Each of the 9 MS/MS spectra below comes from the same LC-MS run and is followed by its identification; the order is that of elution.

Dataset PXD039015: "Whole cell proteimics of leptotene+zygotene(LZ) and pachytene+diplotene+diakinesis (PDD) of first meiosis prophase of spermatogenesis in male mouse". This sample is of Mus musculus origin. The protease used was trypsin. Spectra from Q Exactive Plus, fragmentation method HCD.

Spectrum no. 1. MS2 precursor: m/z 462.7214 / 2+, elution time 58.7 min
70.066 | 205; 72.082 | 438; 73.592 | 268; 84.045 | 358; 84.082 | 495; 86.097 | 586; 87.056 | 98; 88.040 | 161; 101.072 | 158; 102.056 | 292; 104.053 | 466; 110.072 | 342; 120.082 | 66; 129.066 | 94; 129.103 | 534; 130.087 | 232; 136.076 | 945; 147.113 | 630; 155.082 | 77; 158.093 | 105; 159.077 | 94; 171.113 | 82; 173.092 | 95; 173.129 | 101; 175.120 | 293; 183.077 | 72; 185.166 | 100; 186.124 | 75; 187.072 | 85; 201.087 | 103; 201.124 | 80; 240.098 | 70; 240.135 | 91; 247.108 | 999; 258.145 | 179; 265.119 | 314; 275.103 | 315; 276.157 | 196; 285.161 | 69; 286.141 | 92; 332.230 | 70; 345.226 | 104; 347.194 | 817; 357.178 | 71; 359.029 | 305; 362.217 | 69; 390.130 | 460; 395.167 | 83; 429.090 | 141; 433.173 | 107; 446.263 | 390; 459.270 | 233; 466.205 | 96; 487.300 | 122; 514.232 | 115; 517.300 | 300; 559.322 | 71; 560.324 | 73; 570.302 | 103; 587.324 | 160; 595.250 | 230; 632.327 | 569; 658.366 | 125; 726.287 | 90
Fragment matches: 136.076 -> Y immonium; 347.194 -> y(3); 147.113 -> y(1); 632.327 -> y(6); 129.103 -> y(1)-18; 84.082 -> K-17 immonium; 390.130 -> b(3)-18; 72.082 -> V immonium; 446.263 -> y(4); 84.045 -> E-18 immonium; 275.103 -> b(2)-18; 265.119 -> a(2); 517.300 -> y(5); 102.056 -> a(1); 130.087 -> y(1)-17; 276.157 -> y(2); 258.145 -> y(2)-18; 88.040 -> D immonium; 201.087 -> int(AE); 173.092 -> int(AE-28); 159.077 -> int(DA-28); 286.141 -> int(DAV); 187.072 -> int(DA); 171.113 -> int(AV); 183.077 -> int(AE-18); 357.178 -> int(DAVA)
Leading candidate: EYDAVAEK (very high, 99%)
Molecular formula: C40H61N9O16
Calculated mass: 923.4236 Da
Observed mass: 923.428 Da

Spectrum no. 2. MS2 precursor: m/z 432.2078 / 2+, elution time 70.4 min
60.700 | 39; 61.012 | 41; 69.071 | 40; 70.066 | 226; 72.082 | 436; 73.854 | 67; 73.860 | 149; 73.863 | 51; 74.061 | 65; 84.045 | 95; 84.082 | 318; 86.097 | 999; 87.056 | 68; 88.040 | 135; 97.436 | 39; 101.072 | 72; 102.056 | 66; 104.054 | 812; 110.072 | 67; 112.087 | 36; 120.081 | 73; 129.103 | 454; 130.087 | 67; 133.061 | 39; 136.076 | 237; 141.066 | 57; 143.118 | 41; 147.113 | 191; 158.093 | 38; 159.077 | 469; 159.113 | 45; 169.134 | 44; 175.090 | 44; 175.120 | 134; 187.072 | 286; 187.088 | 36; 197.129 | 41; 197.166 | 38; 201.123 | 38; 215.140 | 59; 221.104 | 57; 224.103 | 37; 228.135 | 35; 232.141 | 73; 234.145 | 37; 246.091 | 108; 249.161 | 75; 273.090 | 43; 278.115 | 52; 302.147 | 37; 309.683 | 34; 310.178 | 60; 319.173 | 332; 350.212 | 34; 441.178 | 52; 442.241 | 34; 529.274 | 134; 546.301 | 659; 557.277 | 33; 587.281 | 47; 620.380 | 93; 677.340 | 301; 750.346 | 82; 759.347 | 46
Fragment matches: 86.097 -> L/I immonium; 104.054 -> M immonium; 546.301 -> y(5); 159.077 -> a(2); 319.173 -> y(3); 677.340 -> y(6); 187.072 -> b(2); 88.040 -> a(1); 529.274 -> y(5)-17; 175.120 -> y(1); 246.091 -> int(MN); 232.141 -> y(2); 87.056 -> N immonium; 201.123 -> int(LS); 158.093 -> y(1)-17; 302.147 -> y(3)-17; 112.087 -> R-17 immonium; 228.135 -> int(NL)
Leading candidate: DAMNLSGR (very high, 99%)
Molecular formula: C33H58N12O13S
Calculated mass: 862.3967 Da
Observed mass: 862.401 Da

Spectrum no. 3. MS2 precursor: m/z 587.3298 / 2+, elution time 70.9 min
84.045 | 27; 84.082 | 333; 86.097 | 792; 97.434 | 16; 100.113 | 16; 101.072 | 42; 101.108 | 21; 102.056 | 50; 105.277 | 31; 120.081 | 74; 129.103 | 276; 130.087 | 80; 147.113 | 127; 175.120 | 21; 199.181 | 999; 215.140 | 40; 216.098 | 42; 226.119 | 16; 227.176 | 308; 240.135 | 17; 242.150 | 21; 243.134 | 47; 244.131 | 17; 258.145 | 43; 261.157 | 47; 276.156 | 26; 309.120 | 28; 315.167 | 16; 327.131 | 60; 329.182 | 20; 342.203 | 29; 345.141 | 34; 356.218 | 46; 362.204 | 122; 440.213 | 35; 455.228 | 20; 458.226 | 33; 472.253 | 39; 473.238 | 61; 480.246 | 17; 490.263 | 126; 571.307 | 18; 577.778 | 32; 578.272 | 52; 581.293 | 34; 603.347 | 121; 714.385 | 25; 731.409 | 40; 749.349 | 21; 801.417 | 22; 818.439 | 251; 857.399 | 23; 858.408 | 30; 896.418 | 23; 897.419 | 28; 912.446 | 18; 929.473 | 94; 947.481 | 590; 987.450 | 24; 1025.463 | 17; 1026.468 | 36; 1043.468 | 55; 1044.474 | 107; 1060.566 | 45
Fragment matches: 199.181 -> a(2); 86.097 -> L/I immonium; 947.481 -> y(8); 84.082 -> K-17 immonium; 227.176 -> b(2); 129.103 -> y(1)-18; 818.439 -> y(7); 147.113 -> y(1); 490.263 -> y(4); 362.204 -> y(3); 603.347 -> y(5); 929.473 -> y(8)-18; 130.087 -> y(1)-17; 473.238 -> y(4)-17; 327.131 -> int(ESQ-18); 102.056 -> E immonium; 243.134 -> int(IE); 261.157 -> y(2); 356.218 -> b(3); 1060.566 -> y(9); 216.098 -> int(SQ); 101.072 -> Q immonium; 731.409 -> y(6); 215.140 -> int(IE-28); 472.253 -> y(4)-18; 345.141 -> int(ESQ); 458.226 -> int(IESQ); 84.045 -> E-18 immonium; 714.385 -> y(6)-17; 801.417 -> y(7)-17; 242.150 -> int(QI); 101.108 -> K immonium; 329.182 -> int(SQI); 571.307 -> b(5); 244.131 -> y(2)-17
Leading candidate: LIESQIQTNK (high, 90%); alternatively LLESQLQSQK (very low, 10%)
More than one peptide fits the precursor and some of the fragments.
Molecular formula: C50H88N14O18
Calculated mass: 1172.6401 Da
Observed mass: 1172.645 Da
Likely co-fragmented peptide: KGEFETGFEK/2 at m/z 586.29, with 276.156 -> y(2); 315.167 -> b(3); 480.246 -> y(4); 581.293 -> y(5); 749.349 -> b(7); 896.418 -> b(8); 1025.463 -> b(9); 1043.468 -> y(9)

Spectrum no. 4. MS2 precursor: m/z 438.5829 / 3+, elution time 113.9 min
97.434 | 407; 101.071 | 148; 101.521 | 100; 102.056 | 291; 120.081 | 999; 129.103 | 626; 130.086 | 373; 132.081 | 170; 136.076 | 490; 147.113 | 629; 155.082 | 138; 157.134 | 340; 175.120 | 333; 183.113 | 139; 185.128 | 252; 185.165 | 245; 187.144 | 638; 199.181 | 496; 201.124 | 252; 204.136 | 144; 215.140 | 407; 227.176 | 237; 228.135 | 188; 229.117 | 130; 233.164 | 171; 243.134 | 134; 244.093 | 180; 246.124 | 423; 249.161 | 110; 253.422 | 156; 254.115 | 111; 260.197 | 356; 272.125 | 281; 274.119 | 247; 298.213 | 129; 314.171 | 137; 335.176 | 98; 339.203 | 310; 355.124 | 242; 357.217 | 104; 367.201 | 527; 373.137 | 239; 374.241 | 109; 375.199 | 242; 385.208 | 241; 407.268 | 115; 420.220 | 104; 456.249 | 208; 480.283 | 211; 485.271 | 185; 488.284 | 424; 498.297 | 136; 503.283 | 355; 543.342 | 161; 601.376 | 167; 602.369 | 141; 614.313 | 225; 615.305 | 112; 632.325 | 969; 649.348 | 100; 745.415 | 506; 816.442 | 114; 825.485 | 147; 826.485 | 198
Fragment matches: 632.325 -> y(5); 147.113 -> y(1); 129.103 -> y(1)-18; 367.201 -> b(4)-18; 745.415 -> y(6); 130.086 -> y(1)-17; 260.197 -> y(2); 503.283 -> y(4); 102.056 -> a(1); 272.125 -> b(3); 355.124 -> int(EEN-18); 385.208 -> b(4); 373.137 -> int(EEN); 614.313 -> y(5)-18; 480.283 -> b(5)-18; 485.271 -> y(4)-18; 314.171 -> int(ALE); 498.297 -> b(5); 298.213 -> int(ALL); 816.442 -> y(7); 615.305 -> y(5)-17; 254.115 -> b(3)-18; 374.241 -> y(3); 357.217 -> y(3)-17
Leading candidate: EAALLALEENIK (very high, 99%)
Molecular formula: C58H100N14O20
Calculated mass: 1312.7238 Da
Observed mass: 1312.727 Da

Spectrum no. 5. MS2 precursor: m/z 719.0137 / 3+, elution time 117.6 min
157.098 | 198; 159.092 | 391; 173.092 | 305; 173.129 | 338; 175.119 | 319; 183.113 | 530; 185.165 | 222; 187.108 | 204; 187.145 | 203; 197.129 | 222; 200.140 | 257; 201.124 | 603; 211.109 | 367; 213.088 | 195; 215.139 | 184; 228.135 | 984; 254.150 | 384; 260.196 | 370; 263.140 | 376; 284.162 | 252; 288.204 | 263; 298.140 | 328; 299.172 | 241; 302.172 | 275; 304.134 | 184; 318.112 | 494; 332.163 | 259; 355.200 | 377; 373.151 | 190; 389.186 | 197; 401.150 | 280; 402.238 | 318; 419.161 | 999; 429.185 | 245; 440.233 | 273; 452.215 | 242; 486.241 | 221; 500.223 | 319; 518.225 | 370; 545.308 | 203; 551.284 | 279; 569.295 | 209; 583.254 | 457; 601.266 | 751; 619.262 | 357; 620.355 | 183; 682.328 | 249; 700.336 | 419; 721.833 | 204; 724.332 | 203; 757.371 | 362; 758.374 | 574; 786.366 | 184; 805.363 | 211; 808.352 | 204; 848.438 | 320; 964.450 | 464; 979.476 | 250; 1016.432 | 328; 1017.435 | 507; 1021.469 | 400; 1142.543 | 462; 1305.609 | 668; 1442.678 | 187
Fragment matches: 228.135 -> b(2); 1305.609 -> y(10); 964.450 -> y(15)^2; 1142.543 -> y(9); 583.254 -> b(5)-17; 1021.469 -> y(16)^2; 159.092 -> W immonium; 260.196 -> y(2); 211.109 -> b(2)-17; 848.438 -> y(7); 200.140 -> a(2); 979.476 -> y(8); 299.172 -> b(3); 721.833 -> y(11)^2; 373.151 -> int(AWD); 1442.678 -> y(11)
Leading candidate: INAWDLHYYMTQTEELK (very high, 99%)
Molecular formula: C98H143N23O30S
Calculated mass: 2154.0092 Da
Observed mass: 2154.019 Da

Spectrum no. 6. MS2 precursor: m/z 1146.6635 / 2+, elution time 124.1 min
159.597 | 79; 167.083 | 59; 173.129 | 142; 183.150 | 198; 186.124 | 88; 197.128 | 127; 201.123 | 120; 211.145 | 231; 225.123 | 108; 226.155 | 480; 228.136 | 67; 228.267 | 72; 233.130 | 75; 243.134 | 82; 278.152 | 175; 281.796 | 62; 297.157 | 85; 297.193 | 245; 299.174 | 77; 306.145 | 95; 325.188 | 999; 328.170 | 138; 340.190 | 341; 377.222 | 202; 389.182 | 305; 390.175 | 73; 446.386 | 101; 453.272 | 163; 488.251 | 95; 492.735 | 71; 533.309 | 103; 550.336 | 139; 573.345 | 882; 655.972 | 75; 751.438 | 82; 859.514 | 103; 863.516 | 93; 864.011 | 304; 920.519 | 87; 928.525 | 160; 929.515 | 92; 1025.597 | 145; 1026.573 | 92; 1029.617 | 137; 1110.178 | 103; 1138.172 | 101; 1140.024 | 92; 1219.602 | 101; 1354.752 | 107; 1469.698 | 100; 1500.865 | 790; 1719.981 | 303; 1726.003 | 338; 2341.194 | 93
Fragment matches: 325.188 -> int(PLN); 573.345 -> y(5); 1500.865 -> y(14); 340.190 -> b(3); 1726.003 -> y(16); 1719.981 -> b(16); 377.222 -> y(3); 453.272 -> b(4); 1025.597 -> y(19)^2; 550.336 -> int(PLNPK); 328.170 -> int(PVM); 1029.617 -> y(10); 225.123 -> b(2)-18; 859.514 -> y(8); 863.516 -> y(16)^2; 920.519 -> y(17)^2; 243.134 -> b(2)
Leading candidate: [Acetyl]-SLPLNPKPFLNGLTGKPVMVK (high, 90%)
Molecular formula: C107H178N26O27S
Calculated mass: 2291.3075 Da
Observed mass: 2291.312 Da

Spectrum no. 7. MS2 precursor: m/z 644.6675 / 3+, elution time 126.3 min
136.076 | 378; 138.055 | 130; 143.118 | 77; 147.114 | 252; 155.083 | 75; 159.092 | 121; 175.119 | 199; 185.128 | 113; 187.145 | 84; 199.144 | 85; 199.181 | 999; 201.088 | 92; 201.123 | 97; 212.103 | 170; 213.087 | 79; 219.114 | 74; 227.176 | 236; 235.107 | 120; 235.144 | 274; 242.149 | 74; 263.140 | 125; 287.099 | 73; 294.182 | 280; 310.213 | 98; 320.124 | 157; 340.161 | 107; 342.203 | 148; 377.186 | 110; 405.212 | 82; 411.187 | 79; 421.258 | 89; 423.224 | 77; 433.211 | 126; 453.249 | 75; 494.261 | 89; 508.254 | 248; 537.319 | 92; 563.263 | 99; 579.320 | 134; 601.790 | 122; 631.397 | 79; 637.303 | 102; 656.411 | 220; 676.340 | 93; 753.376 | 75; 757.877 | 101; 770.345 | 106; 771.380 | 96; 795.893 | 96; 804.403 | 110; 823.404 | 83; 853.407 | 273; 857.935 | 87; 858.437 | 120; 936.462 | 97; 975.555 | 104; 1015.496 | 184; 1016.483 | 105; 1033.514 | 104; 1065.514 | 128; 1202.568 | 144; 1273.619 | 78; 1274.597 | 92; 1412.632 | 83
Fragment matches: 199.181 -> a(2); 294.182 -> y(2); 853.407 -> y(15)^2; 147.114 -> y(1); 227.176 -> b(2); 320.124 -> int(DFG); 342.203 -> b(3); 1202.568 -> y(10); 579.320 -> y(5); 1065.514 -> y(9); 433.211 -> int(IDFG); 601.790 -> y(10)^2; 637.303 -> y(11)^2; 936.462 -> y(8); 795.893 -> y(14)^2; 676.340 -> y(6)-18; 405.212 -> y(3)-18; 1273.619 -> y(11); 423.224 -> y(3); 242.149 -> int(GLA)
Leading candidate: LIDFGLAHEIEDGVEFK (very high, 99%)
Molecular formula: C89H134N20O28
Calculated mass: 1930.9676 Da
Observed mass: 1930.981 Da

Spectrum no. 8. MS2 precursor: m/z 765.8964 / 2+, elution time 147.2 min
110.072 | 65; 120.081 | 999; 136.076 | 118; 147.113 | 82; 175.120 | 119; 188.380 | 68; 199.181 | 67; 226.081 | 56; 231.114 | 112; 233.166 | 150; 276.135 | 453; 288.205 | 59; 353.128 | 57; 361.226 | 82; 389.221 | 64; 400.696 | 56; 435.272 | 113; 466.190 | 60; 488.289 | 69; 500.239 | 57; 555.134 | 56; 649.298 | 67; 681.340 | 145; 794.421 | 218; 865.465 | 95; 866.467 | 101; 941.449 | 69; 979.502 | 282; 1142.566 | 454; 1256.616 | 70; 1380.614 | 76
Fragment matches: 120.081 -> F immonium; 1142.566 -> y(9); 276.135 -> b(3); 979.502 -> y(8); 794.421 -> y(6); 681.340 -> y(5); 175.120 -> y(1); 136.076 -> Y immonium; 435.272 -> y(3); 866.467 -> y(7) iso1; 865.465 -> y(7); 361.226 -> a(4); 649.298 -> b(6)-17; 389.221 -> b(4); 288.205 -> y(2)
Leading candidate: GAFIYNALMDFIR (very high, 99%)
Molecular formula: C72H107N17O18S
Calculated mass: 1529.7701 Da
Observed mass: 1529.778 Da

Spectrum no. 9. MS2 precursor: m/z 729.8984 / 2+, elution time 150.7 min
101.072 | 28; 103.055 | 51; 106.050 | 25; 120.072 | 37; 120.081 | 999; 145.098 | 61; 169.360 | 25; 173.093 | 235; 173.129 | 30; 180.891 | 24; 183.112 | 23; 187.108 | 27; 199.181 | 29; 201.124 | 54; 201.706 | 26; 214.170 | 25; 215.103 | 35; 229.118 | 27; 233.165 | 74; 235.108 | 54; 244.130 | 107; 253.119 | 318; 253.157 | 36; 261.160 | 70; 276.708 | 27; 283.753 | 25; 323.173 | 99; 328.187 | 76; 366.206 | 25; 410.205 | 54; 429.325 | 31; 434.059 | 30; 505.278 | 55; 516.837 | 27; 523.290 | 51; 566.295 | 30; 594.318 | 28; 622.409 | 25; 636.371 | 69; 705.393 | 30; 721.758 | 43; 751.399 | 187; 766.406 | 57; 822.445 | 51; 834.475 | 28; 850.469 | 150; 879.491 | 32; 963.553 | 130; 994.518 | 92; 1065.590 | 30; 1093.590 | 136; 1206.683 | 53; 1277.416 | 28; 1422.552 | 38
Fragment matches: 120.081 -> F immonium; 253.119 -> y(2); 173.093 -> b(2); 1093.590 -> b(11); 244.130 -> b(3); 323.173 -> b(4)-18; 994.518 -> b(10); 328.187 -> int(LDV); 233.165 -> int(LF-28); 261.160 -> int(LF); 636.371 -> int(PPQSLL); 145.098 -> a(2); 766.406 -> b(8); 235.108 -> y(2)-18; 410.205 -> int(PPQS); 201.124 -> int(SL); 1206.683 -> b(12); 523.290 -> int(PPQSL); 215.103 -> int(DV); 879.491 -> b(9); 1065.590 -> a(11); 173.129 -> int(SL-28); 566.295 -> b(6); 101.072 -> Q immonium; 229.118 -> int(LD); 187.108 -> int(DV-28); 106.050 -> y(1); 366.206 -> y(3); 183.112 -> int(SL-18)
Leading candidate: TAAPPQSLLDVLFS (very high, 99%)
Molecular formula: C67H107N15O21
Calculated mass: 1457.7766 Da
Observed mass: 1457.782 Da